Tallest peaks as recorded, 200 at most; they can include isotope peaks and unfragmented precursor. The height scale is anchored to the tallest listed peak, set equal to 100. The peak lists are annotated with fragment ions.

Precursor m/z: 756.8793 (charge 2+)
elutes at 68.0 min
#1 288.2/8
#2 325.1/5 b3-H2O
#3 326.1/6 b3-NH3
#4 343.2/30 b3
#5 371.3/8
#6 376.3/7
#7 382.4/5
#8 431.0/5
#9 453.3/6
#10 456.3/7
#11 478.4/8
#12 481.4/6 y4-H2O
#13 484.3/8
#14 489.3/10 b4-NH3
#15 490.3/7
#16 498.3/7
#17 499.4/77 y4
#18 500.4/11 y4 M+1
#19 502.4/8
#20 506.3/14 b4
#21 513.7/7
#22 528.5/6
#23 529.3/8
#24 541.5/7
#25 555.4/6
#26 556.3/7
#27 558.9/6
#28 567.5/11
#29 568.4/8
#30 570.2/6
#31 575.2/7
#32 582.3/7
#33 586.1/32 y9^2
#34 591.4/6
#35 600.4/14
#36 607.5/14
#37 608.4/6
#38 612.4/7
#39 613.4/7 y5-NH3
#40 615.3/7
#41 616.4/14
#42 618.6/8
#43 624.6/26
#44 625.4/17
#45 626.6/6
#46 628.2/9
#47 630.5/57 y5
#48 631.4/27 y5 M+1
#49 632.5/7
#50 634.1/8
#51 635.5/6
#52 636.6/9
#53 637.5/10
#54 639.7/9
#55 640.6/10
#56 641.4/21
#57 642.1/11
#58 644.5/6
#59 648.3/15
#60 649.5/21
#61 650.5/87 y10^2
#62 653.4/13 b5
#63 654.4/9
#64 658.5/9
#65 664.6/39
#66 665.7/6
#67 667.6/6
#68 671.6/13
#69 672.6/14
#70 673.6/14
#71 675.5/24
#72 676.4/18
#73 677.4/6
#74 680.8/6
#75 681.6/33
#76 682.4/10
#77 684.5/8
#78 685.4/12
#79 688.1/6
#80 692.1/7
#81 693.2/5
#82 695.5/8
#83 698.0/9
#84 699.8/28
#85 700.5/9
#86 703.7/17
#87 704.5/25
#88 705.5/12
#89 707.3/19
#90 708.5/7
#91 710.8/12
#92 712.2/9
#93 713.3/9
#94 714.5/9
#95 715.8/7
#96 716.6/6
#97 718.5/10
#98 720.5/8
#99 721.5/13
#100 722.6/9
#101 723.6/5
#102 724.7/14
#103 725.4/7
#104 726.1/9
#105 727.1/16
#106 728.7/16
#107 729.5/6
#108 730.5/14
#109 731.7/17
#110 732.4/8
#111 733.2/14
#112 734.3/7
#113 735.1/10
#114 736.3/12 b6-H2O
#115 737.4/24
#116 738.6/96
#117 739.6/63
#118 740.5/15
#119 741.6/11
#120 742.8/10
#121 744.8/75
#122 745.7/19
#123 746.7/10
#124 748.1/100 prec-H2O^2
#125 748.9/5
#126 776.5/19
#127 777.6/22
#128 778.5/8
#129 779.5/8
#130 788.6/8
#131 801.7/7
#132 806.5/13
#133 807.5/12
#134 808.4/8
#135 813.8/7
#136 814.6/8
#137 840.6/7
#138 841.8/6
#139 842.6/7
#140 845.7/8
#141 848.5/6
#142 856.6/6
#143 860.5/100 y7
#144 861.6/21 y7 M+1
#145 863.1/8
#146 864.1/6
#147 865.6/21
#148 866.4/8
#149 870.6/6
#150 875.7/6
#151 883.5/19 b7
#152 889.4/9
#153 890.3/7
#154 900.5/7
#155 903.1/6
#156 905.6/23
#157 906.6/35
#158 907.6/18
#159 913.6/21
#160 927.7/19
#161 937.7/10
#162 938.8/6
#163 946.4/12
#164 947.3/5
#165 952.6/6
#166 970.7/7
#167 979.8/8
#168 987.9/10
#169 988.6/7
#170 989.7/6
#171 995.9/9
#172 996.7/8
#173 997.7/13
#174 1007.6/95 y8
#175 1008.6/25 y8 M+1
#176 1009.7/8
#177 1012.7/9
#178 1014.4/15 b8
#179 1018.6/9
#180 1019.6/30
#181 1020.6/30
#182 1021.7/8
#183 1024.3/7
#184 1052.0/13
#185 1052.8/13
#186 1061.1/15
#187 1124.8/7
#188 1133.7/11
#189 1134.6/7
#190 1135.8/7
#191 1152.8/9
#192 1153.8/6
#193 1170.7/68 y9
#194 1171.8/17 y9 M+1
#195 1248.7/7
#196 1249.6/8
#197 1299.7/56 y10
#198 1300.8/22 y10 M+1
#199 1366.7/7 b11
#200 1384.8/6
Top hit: NVEYFTEMPVRK (almost certain, 99%)
Mods: none | Bonds covered: 7 of 11 | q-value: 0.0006 | Protein: Alkaline shock response membrane anchor protein AmaP (NWMN_2088, A0A0H3K9V4) | Measured neutral mass: 1511.744 Da

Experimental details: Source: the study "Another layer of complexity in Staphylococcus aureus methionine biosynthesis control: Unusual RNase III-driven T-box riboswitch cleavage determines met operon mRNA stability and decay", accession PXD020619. Origin (species): Staphylococcus aureus subsp. aureus str. Newman. Enzyme: trypsin. Fragmentation method: CID. Fragments were measured at unit resolution, so match them within 0.5 m/z.